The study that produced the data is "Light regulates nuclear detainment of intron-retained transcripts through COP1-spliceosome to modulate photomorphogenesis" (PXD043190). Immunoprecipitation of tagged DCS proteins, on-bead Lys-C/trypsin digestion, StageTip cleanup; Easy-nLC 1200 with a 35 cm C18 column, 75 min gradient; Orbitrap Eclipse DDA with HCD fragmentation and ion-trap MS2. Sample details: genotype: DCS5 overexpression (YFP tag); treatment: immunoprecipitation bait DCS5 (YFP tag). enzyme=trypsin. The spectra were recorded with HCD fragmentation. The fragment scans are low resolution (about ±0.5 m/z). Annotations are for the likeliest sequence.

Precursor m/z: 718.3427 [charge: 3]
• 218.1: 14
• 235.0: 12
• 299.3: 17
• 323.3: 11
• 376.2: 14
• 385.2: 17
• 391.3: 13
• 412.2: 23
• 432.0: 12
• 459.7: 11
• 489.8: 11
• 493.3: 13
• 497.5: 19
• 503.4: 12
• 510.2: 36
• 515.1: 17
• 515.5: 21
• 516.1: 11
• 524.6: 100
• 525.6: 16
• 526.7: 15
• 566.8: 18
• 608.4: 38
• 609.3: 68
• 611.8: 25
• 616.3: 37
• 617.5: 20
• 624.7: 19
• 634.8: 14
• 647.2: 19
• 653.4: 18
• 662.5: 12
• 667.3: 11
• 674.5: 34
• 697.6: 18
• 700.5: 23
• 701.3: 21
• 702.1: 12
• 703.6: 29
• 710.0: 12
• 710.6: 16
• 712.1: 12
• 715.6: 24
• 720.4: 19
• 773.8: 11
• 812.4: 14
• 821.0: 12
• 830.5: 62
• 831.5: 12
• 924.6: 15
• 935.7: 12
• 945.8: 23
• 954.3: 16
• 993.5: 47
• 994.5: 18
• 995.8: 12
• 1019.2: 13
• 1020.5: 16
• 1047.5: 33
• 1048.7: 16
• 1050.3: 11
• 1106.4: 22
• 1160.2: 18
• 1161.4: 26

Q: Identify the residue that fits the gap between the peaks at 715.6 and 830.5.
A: The distance between the peaks is 114.9, which fits the residue mass of aspartate (D), 115.0.

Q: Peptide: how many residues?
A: 19 residues.

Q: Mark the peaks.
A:
m/z 218.1: y2
m/z 497.5: y9^2
m/z 503.4: y5
m/z 510.2: b4
m/z 524.6: b9^2
m/z 608.4: b16^3
m/z 609.3: y11-18^2
m/z 616.3: y6
m/z 617.5: y6+i
m/z 662.5: b11^2
m/z 715.6: y7
m/z 773.8: y14^2
m/z 830.5: y8
m/z 831.5: y8+i
m/z 993.5: y9
m/z 994.5: y9+i
m/z 1047.5: b9
m/z 1048.7: b9+i

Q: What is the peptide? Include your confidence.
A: DQEHPHSSEIYDVIDGLAK
Match confidence: 99%

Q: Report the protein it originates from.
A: Pentatricopeptide repeat-containing protein At3g22150, chloroplastic (PCMP-E95, Q9LIE7), residues 780 to 798; number of other genes with the same peptide: 2.